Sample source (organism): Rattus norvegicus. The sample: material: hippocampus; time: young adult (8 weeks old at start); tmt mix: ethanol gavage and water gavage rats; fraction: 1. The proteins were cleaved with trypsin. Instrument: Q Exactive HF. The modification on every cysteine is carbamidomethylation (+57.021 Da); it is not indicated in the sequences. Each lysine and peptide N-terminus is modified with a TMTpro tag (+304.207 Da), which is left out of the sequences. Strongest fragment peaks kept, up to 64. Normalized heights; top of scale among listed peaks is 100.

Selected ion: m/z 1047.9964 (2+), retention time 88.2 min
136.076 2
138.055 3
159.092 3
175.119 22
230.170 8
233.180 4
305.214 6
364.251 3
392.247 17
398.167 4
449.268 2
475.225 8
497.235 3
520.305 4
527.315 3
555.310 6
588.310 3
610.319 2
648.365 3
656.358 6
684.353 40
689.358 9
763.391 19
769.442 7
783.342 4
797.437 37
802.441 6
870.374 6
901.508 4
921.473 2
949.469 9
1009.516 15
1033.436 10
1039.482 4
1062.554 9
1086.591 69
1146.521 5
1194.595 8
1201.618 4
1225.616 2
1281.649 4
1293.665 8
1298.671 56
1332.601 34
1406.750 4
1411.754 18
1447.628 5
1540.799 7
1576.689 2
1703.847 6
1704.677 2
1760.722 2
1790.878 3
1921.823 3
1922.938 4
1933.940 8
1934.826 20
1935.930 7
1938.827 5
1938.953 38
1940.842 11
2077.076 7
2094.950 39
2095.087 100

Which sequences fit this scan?
  SGAQDWIYSGSYWDR	99%

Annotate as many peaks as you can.
136.076 is imm. Y, 159.092 is imm. W, 175.119 is y1, 305.214 is intact tag, 364.251 is a1, 392.247 is b1, 449.268 is b2, 520.305 is b3, 648.365 is b4, 763.391 is b5, 783.342 is y6, 870.374 is y7, 921.473 is a6, 949.469 is b6, 1033.436 is y8, 1039.482 is precursor-NH3 2+, 1062.554 is b7, 1146.521 is y9, 1225.616 is b8, 1332.601 is y10, 1447.628 is y11

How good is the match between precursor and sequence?
The theoretical value, m/z 1047.9957, yields a relative error of +0.7 ppm.

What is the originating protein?
Oxysterol-binding protein-related protein 1 (Osbpl1a, Q8K4M9), residues 927 to 941.

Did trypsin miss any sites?
It has none.